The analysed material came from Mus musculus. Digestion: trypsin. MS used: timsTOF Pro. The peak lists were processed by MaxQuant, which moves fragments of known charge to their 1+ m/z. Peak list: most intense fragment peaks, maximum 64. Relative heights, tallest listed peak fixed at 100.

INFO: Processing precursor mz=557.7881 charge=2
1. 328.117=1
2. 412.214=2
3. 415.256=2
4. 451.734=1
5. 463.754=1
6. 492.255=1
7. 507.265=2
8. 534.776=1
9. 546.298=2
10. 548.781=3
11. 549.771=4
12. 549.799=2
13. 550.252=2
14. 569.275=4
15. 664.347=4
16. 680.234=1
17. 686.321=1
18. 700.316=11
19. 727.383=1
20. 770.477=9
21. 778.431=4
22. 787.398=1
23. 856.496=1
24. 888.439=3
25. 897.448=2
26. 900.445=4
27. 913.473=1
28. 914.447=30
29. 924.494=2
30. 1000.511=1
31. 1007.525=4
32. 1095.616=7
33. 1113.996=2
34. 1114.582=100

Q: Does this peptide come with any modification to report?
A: Yes, this peptide carries hydroxyisobutyrylation on K3.

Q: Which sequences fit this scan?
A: TVK[+86.0368]MMYQK
Match confidence: 0.90
Alternatives: none found

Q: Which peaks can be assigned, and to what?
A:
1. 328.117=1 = unknown
2. 412.214=2 = unknown
3. 415.256=2 = b3
4. 451.734=1 = unknown
5. 463.754=1 = unknown
6. 492.255=1 = unknown
7. 507.265=2 = y7++
8. 534.776=1 = unknown
9. 546.298=2 = b4
10. 548.781=3 = precursor-H2O++
11. 549.771=4 = unknown
12. 549.799=2 = unknown
13. 550.252=2 = unknown
14. 569.275=4 = y4
15. 664.347=4 = unknown
16. 680.234=1 = unknown
17. 686.321=1 = unknown
18. 700.316=11 = y5
19. 727.383=1 = unknown
20. 770.477=9 = unknown
21. 778.431=4 = unknown
22. 787.398=1 = unknown
23. 856.496=1 = unknown
24. 888.439=3 = unknown
25. 897.448=2 = unknown
26. 900.445=4 = unknown
27. 913.473=1 = unknown
28. 914.447=30 = y6
29. 924.494=2 = unknown
30. 1000.511=1 = unknown
31. 1007.525=4 = unknown
32. 1095.616=7 = unknown
33. 1113.996=2 = unknown
34. 1114.582=100 = unknown

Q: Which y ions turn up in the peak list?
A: y4, y5, y6 and y7.